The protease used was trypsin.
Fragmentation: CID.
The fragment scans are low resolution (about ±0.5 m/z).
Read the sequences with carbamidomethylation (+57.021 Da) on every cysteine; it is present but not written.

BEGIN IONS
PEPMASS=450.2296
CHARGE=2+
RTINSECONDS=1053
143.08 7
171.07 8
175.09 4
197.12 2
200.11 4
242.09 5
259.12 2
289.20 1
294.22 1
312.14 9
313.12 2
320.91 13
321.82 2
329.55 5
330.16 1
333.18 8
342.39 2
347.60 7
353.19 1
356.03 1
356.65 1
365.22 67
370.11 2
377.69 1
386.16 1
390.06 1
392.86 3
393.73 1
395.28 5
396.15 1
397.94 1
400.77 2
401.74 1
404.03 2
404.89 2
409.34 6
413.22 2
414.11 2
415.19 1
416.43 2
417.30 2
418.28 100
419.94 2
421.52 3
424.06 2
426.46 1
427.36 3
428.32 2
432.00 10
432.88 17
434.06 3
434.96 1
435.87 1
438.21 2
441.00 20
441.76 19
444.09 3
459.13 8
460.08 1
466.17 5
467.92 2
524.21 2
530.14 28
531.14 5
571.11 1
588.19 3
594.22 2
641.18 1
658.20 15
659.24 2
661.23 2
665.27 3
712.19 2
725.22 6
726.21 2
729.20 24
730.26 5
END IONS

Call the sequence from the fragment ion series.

With a charge of 2+, the precursor at m/z 450.2296 amounts to 898.445 Da as a neutral molecule.

Stepping through the y ions from the C-terminus, beginning from water plus a proton (19.018):
y1 175.09: +156.07 = R
y2 312.14: +137.05 = H
y3 459.13: +146.99 = maybe F, or M(+15.99)
y4 530.14: +71.01 = A
y5 658.20: +128.06 = K/Q
y6 729.20: +71.00 = A
Spacing between the final y ion and MH+: 170.25 = tentatively A + V, or G + L/I, order unknown

b ions in order from the N-terminus, measured from a proton (1.007):
b2 171.07: +170.06 = tentatively A + V, or G + L/I, order unknown
b3 242.09: +71.02 = A
b 588.19: +346.10 = tentatively C(+57.02) + W, order unknown
b 725.22: +137.03 = H
From the end of the b ladder to the whole peptide (MH+, less water): 156.22 = R

From these steps alone: <170.06>A(K/Q)A<146.99>HR.

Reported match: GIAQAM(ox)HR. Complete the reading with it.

GI weighs 170.106, for the gap of 170.06.
M(ox) weighs 147.035, for the gap of 146.99.
The peptide's calculated mass is 898.444 Da.

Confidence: 99%
Explained peaks: 143.08 is a2 | 171.07 is b2 | 175.09 is y1 | 242.09 is b3 | 312.14 is y2 | 329.55 is y5^2+ | 365.22 is y6^2+ | 424.06 is b5-17 | 459.13 is y3 | 460.08 is y3 iso1 | 530.14 is y4 | 531.14 is y4 iso1 | 588.19 is b6 | 658.20 is y5 | 659.24 is y5 iso1 | 725.22 is b7 | 726.21 is b7 iso1 | 729.20 is y6 | 730.26 is y6 iso1